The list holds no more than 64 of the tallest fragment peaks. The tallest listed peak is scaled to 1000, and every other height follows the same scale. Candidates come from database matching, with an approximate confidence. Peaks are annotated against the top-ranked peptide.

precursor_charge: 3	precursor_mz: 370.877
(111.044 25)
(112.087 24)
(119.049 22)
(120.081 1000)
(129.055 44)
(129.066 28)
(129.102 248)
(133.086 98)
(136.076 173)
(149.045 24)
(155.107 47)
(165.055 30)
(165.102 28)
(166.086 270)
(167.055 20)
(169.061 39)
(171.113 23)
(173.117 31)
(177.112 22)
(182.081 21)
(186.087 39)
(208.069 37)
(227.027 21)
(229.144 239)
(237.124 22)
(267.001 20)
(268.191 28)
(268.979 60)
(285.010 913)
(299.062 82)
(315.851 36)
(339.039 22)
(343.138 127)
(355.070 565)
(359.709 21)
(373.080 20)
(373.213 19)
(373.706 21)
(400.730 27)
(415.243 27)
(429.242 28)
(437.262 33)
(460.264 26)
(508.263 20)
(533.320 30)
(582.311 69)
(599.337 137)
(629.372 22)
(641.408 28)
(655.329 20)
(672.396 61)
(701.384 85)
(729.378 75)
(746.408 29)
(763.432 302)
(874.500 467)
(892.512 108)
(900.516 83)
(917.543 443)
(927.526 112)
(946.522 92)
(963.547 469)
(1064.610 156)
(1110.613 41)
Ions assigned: 166.086 [y1], 237.124 [y2], 186.087 [b2], 599.337 [b5], 746.408 [b6], 373.706 [b6^2], 874.500 [b7], 169.061 [b2-NH3], 582.311 [b5-NH3], 729.378 [b6-NH3], 429.242 [b7-NH3^2], 927.526 [b8-H2O], 1110.613 [parent], 533.320 [int TRFK], 112.087 [imm(R-NH3)], 120.081 [imm(F)]
Sequence: GQRTRFKAF - 0.99
Modified residues: none
From protein: Small ribosomal subunit protein uS5 (RPS2, P15880)
Protein's organism: Homo sapiens

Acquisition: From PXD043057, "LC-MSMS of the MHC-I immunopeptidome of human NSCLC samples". The sample analysed here came from Homo sapiens. Conditions of this sample: material: lung tumor tissue; clinical group: non-small cell lung carcinoma; extract: MHC class I immunoprecipitation (W6/32), eluted peptides. The experiment did not involve protease digestion of the sample. Instrument of acquisition: orbitrap.